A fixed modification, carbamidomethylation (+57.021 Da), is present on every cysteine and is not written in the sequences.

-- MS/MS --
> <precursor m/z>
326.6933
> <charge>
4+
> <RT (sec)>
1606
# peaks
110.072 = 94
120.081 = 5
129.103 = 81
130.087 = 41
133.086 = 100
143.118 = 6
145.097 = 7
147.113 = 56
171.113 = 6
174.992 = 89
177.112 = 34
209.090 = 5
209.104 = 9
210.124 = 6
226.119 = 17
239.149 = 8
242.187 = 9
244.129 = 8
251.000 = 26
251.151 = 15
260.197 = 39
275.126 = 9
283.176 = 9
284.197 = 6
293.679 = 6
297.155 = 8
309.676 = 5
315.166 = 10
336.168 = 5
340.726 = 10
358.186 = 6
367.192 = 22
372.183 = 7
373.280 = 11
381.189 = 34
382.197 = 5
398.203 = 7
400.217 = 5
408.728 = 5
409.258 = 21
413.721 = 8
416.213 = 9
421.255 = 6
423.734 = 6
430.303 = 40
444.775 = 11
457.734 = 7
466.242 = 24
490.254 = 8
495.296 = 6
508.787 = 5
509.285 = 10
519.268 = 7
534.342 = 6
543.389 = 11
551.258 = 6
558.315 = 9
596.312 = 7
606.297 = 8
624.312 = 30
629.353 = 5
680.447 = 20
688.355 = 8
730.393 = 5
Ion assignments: {"147.113": "y1 +K", "260.197": "y2 +L", "373.280": "y3 +L", "430.303": "y4 +G", "543.389": "y5 +L", "680.447": "y6 +H", "340.726": "y6^2+", "409.258": "y7^2+ +H", "444.775": "y8^2+ +A", "495.296": "y9^2+ +T", "244.129": "b2 +N[Deamidated]K", "315.166": "b3 +A", "416.213": "b4 +T", "624.312": "b6 +AH", "381.189": "b7^2+ +H", "466.242": "b9^2+ +LG", "129.103": "y1-H2O", "130.087": "y1-NH3", "242.187": "y2-H2O", "226.119": "b2-H2O", "297.155": "b3-H2O", "398.203": "b4-H2O", "606.297": "b6-H2O", "372.183": "b7-H2O^2+", "596.312": "a6", "143.118": "int(LG-CO)", "171.113": "int(LG)", "209.104": "int(AH)", "251.151": "int(HL)", "275.126": "int(HH)", "284.197": "int(LGL)", "421.255": "int(HLGL)", "110.072": "imm H"}
Best hit: N[Deamidated]KATAHHLGLLK
Confidence: firm, 99%
Calculated monoisotopic mass: 1302.7408 Da | Measured neutral mass: 1302.744 Da | Residues the ladder does not order: N1-K2

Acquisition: Derived from Homo sapiens. Peptides were produced with trypsin as the protease. Fragmentation was carried out by HCD.